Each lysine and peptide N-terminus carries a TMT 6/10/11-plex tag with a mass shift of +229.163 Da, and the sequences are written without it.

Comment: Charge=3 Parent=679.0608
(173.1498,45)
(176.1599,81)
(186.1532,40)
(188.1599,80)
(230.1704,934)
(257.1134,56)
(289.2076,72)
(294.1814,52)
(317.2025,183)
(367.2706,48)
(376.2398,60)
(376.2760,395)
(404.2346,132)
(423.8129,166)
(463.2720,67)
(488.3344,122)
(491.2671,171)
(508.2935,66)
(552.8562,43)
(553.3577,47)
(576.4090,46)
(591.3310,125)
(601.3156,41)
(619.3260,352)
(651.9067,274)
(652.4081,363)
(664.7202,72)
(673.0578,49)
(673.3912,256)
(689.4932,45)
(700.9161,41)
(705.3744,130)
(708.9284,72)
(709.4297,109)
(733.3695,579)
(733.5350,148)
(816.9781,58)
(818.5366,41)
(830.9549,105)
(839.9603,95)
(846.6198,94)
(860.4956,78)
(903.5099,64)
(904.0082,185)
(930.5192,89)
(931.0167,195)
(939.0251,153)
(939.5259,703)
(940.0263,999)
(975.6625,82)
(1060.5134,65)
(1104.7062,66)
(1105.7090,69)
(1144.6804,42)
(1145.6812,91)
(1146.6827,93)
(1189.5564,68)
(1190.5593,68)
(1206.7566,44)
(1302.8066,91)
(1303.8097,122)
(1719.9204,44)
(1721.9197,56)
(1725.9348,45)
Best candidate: SSSQNPTEELKK
Conf.: very high
Modified residues: only the fixed ones
Chemical formula: C79[13C]12H154N19[15N]3O29
Protein match: Coenzyme Q8 (Coq8, Q9VYI6)
Protein positions: 56-67
Precursor neutral mass: 2034.161 Da
Explained peaks: 230.1704: cleaved tag, 289.2076: a1, 317.2025: b1, 367.2706: y2^2, 376.2398: a2, 376.2760: y1, 404.2346: b2, 423.8129: y3^2, 463.2720: a3, 488.3344: y4^2, 491.2671: b3, 552.8562: y5^2, 553.3577: y5^2+i, 591.3310: a4, 601.3156: b4-H2O, 619.3260: b4, 651.9067: y7^2, 652.4081: y7^2+i, 673.0578: parent-H2O^3, 673.3912: parent-NH3^3, 705.3744: a5, 708.9284: y8^2, 709.4297: y8^2+i, 733.3695: b5, 733.5350: y2, 846.6198: y3, 975.6625: y4, 1060.5134: b8, 1104.7062: y5, 1105.7090: y5+i, 1189.5564: b9, 1190.5593: b9+i, 1302.8066: y7, 1303.8097: y7+i

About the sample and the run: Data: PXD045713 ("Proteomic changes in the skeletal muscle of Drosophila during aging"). The material is from Drosophila melanogaster. The sample: run type: fraction series; strain: w1118; material: thorax (skeletal muscle), male; mixed conditions: age 1 week and 8 weeks; fraction: 13. Peptides were generated by digestion with trypsin. Acquisition: HCD on Orbitrap Fusion.